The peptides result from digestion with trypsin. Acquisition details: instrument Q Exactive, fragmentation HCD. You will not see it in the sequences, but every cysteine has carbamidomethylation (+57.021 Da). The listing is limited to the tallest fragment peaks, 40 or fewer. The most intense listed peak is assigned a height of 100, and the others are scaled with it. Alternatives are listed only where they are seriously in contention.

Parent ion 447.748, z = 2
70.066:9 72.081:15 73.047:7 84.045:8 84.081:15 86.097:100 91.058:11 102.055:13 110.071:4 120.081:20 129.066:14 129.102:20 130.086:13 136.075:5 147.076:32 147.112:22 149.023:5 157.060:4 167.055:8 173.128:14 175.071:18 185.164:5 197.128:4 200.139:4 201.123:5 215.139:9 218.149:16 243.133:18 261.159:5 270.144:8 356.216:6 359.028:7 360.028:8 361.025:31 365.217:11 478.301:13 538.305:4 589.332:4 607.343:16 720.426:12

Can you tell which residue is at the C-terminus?
Lysine (K)

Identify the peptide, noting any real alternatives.
SSLELFAK [99%]

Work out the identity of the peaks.
86.10 imm L/I, 147.08 a2, 147.11 y1, 120.08 imm F, 129.10 y1-H2O, 175.07 b2, 243.13 int LE, 218.15 y2, 607.34 y5, 84.08 imm K-NH3, 102.06 imm E, 478.30 y4, 130.09 y1-NH3, 720.43 y6, 365.22 y3, 215.14 int LE-CO, 270.14 b3-H2O, 84.05 imm E-H2O, 356.22 int LEL, 201.12 y2-NH3, 261.16 int LF, 589.33 y5-H2O, 200.14 y2-H2O, 157.06 b2-H2O